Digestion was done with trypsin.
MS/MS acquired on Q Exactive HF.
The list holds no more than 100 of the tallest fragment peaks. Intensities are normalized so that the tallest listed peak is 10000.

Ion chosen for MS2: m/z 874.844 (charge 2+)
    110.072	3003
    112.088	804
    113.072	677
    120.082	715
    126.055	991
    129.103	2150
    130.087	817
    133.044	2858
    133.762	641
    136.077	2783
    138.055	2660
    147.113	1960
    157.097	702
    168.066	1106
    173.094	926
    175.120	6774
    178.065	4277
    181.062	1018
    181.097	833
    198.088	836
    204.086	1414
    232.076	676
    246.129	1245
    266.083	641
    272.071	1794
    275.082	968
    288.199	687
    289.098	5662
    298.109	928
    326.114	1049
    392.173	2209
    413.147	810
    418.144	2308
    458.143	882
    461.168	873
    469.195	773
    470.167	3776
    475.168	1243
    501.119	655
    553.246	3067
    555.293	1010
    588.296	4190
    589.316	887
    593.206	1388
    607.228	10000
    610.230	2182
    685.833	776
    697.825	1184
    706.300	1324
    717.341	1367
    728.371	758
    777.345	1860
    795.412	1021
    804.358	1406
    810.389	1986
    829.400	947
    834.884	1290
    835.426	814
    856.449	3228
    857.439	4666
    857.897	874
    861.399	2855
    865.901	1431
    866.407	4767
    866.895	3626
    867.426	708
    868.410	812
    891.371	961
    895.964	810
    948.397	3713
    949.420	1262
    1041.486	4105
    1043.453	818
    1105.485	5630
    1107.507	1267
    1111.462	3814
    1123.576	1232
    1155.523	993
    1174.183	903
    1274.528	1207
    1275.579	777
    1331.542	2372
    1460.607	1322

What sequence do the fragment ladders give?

Taking the precursor at m/z 874.844 with its charge of 2+, we get a neutral mass of 1747.673 Da.

y ions read from the C-terminal end; the starting point is water plus a proton (19.018):
y1 175.120: +156.102 = R
y2 326.114: +150.994 = C(+47.98)
y3 413.147: +87.033 = S
y4 470.167: +57.020 = G
y5 607.228: +137.061 = H
y6 706.300: +99.072 = V
y7 777.345: +71.045 = A
y8 891.371: +114.026 = N
y9 948.397: +57.026 = G
y10 1111.462: +163.065 = Y
y11 1274.528: +163.066 = Y
y12 1331.542: +57.014 = G
Difference between MH+ and the last y ion: 417.14 = a gap that this step does not resolve

b series, reading in from the N-terminus, initial value a proton (1.007):
b2 289.098: +288.091 = a gap (could be C(+57.02) + Q, in either order)
b3 418.144: +129.046 = E
b4 475.168: +57.024 = G

These singly charged ions give only part of the sequence: [288.091 Da]EGYYGNAVHGSC(triox)R.

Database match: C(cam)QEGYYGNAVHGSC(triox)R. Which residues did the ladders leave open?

Gap 288.091 -> C(cam)Q (288.089)
Its calculated mass is 1747.668 Da, and the precursor gives 1747.673.

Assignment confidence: strong, 90%
Peak labels: 110.07 Imm-H; 112.09 Imm-R-17; 133.04 a1; 136.08 Imm-Y; 175.12 y1; 272.07 b2-17; 289.10 b2; 326.11 y2; 413.15 y3; 418.14 b3; 458.14 b4-17; 470.17 y4; 475.17 b4; 607.23 y5; 706.30 y6; 777.35 y7; 891.37 y8; 948.40 y9; 1111.46 y10; 1274.53 y11; 1331.54 y12; 1460.61 y13